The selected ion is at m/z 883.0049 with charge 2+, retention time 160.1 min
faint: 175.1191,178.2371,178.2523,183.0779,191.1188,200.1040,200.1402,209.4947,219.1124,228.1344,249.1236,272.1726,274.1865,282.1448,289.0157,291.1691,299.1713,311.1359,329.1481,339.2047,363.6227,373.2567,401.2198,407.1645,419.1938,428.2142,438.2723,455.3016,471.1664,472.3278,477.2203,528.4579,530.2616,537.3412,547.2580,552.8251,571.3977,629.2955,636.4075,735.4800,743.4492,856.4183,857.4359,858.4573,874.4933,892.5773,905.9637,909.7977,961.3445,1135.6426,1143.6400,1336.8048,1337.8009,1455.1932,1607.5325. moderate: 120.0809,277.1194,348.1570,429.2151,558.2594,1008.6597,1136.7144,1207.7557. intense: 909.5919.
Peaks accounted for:
175.1191 y1 +R
274.1865 y2 +V
373.2567 y3 +V
472.3278 y4 +V
571.3977 y5 +V
909.5919 y8 +PLQ
455.3016 y8++
1008.6597 y9 +V
1136.7144 y10 +Q
1207.7557 y11 +A
1336.8048 y12 +E
282.1448 b3 +[-17.0265]-QVA
429.2151 b4 +F
558.2594 b5 +E
629.2955 b6 +A
856.4183 b8 +QV
892.5773 y8-NH3
401.2198 a4
530.2616 a5
874.4933 prec-NH3++
191.1188 internal AF-CO
200.1040 internal AQ
200.1402 internal QV-CO
219.1124 internal AF
228.1344 internal QV
249.1236 internal FE-CO
277.1194 internal FE
299.1713 internal AQV
311.1359 internal EAQ-H2O
329.1481 internal EAQ
339.2047 internal PLQ
348.1570 internal AFE
419.1938 internal AFEA
428.2142 internal EAQV
438.2723 internal QVPL
537.3412 internal PLQVV
636.4075 internal PLQVVV
120.0809 immonium F
1337.8009 y12 isotope
Shortlist:
#1 [-17.0265]-QVAFEAQVPLQVVVVR (99%)
Modified residues: cyclisation to pyroglutamate on the N-terminus
Molecular formula: C82H133N21O22
Monoisotopic mass: 1763.9934 Da
Precursor error: +1.0 ppm
Share of listed intensity explained: 87%
Protein: Aspartyl aminopeptidase (dnpp-1, Q19087)
Position in protein: 390-405
Species: Caenorhabditis elegans
Precursor neutral mass: 1763.995 Da
Order not shown by the fragments: Q1-A3, P9-Q11

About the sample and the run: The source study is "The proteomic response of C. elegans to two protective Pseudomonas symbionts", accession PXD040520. Organism(s): Caenorhabditis elegans. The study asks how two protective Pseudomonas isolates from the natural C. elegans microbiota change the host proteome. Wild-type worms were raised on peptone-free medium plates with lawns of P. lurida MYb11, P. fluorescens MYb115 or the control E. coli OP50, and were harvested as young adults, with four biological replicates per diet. Sample details: material: whole body; genotype: wild type; treatment: Pseudomonas lurida MYb11; time: 12 h post L4 (young adult); medium: peptone-free medium plates. Digestion of the proteins employed trypsin. How were the spectra acquired? On Orbitrap Fusion Lumos, using HCD.